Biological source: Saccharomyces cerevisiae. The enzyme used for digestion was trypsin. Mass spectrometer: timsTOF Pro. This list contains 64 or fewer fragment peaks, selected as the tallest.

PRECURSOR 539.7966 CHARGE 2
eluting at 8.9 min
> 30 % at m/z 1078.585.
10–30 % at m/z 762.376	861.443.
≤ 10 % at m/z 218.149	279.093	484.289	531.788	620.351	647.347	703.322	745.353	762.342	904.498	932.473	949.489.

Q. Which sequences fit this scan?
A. RVVEYDVAK
ID confidence: 99%

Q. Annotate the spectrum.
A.
- y(2), 218.149
- b(4), 484.289
- b(5), 647.347
- b(6), 762.376
- b(7), 861.443
- b(8), 932.473
- b(6)-NH3, 745.353
- prec, 1078.585

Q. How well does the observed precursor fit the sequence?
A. Theoretical m/z 539.7982; mass error -3.0 ppm.

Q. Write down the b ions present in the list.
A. b4, b5, b6, b7 and b8.

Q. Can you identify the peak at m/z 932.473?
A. Peak m/z 932.473 -> b(8): the first 8 residues (RVVEYDVA), charge 1+.